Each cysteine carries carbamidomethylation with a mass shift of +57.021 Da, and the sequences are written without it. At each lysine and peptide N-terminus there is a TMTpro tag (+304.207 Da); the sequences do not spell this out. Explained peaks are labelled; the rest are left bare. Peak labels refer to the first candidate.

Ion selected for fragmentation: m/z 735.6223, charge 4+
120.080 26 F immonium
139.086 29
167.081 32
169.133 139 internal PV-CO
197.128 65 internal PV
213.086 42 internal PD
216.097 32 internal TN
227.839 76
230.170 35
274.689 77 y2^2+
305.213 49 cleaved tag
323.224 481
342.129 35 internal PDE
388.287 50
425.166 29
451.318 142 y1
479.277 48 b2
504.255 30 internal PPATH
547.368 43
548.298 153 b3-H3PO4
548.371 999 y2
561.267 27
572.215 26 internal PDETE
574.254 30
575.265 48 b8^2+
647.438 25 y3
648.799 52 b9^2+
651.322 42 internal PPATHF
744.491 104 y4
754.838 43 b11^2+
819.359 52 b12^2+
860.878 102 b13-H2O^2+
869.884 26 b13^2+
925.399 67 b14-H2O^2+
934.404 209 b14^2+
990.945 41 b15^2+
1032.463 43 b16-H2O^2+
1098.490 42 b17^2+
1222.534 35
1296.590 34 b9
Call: SSS(+79.97)PPATHFPDETEITNPVPK
Conf.: very likely, 90%
Also possible: SSSPPAT(+79.97)HFPDETEITNPVPK [long shot, 5%]
These differ only in where the modification sits.
Modified residues: phosphorylation on S3
Molecular formula: C115[13C]14H202N27[15N]4O44P
Precursor error: -0.3 ppm
Cleavages seen: 12 of 20
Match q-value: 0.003
Protein match: DNA topoisomerase 2-alpha (TOP2A, P11388)
Protein positions: 1391-1411
Protein's organism: Homo sapiens
Specificity: one end was not made by the enzyme
Stretches of unproven order: S1-S2, S3-H8, P10-D11, T16-N17

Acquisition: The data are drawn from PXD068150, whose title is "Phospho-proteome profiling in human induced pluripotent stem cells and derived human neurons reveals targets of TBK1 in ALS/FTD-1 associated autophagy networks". Organism(s): Homo sapiens. The proteins were cleaved with trypsin. Precursors were fragmented using HCD.